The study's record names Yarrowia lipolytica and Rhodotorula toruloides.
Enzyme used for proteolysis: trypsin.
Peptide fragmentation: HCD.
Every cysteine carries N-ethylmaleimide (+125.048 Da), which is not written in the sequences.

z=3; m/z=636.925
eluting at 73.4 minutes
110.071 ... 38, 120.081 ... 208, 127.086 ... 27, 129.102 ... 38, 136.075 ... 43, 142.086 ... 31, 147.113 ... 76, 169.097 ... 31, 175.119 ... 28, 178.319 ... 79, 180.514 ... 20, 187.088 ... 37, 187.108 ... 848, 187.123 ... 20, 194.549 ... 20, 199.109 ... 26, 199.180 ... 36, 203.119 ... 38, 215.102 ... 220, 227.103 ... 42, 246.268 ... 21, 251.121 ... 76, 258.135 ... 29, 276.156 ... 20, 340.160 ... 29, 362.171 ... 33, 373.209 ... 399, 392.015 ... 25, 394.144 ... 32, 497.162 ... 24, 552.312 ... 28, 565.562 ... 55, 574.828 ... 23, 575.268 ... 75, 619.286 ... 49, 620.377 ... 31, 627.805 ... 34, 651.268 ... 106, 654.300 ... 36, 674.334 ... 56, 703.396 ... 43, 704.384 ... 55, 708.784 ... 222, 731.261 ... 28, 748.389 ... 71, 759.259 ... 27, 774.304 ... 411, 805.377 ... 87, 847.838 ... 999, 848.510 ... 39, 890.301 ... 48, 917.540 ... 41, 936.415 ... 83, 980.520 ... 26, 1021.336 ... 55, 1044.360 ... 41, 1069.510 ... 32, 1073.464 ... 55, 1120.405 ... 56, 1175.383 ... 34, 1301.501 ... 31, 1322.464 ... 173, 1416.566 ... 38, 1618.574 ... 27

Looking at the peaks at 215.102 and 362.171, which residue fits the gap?
A residue mass of 147.068, that of phenylalanine (F), matches the observed gap of 147.069.

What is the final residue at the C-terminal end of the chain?
Residue: lysine (K).

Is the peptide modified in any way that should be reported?
None to report.

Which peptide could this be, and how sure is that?
DVFMDCHMMVSDPEK
Estimated confidence: 99%

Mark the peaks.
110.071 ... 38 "immonium H", 120.081 ... 208 "immonium F", 127.086 ... 27 "n/a", 129.102 ... 38 "y1-H2O+", 136.075 ... 43 "n/a", 142.086 ... 31 "n/a", 147.113 ... 76 "y1+", 169.097 ... 31 "n/a", 175.119 ... 28 "n/a", 178.319 ... 79 "n/a", 180.514 ... 20 "n/a", 187.088 ... 37 "n/a", 187.108 ... 848 "y3++", 187.123 ... 20 "n/a", 194.549 ... 20 "n/a", 199.109 ... 26 "int(PE-CO)", 199.180 ... 36 "n/a", 203.119 ... 38 "n/a", 215.102 ... 220 "b2+", 227.103 ... 42 "int(PE)", 246.268 ... 21 "n/a", 251.121 ... 76 "n/a", 258.135 ... 29 "n/a", 276.156 ... 20 "y2+", 340.160 ... 29 "n/a", 362.171 ... 33 "b3+", 373.209 ... 399 "y3+", 392.015 ... 25 "n/a", 394.144 ... 32 "int(FMD)", 497.162 ... 24 "int(CHM)", 552.312 ... 28 "n/a", 565.562 ... 55 "y13+++", 574.828 ... 23 "n/a", 575.268 ... 75 "y5+", 619.286 ... 49 "n/a", 620.377 ... 31 "n/a", 627.805 ... 34 "n/a", 651.268 ... 106 "y10++", 654.300 ... 36 "n/a", 674.334 ... 56 "y6+", 703.396 ... 43 "n/a", 704.384 ... 55 "n/a", 708.784 ... 222 "y11++", 731.261 ... 28 "n/a", 748.389 ... 71 "n/a", 759.259 ... 27 "n/a", 774.304 ... 411 "y12++", 805.377 ... 87 "y7+", 847.838 ... 999 "y13++", 848.510 ... 39 "n/a", 890.301 ... 48 "n/a", 917.540 ... 41 "n/a", 936.415 ... 83 "y8+", 980.520 ... 26 "n/a", 1021.336 ... 55 "n/a", 1044.360 ... 41 "n/a", 1069.510 ... 32 "n/a", 1073.464 ... 55 "y9+", 1120.405 ... 56 "n/a", 1175.383 ... 34 "n/a", 1301.501 ... 31 "n/a", 1322.464 ... 173 "n/a", 1416.566 ... 38 "y11+", 1618.574 ... 27 "n/a"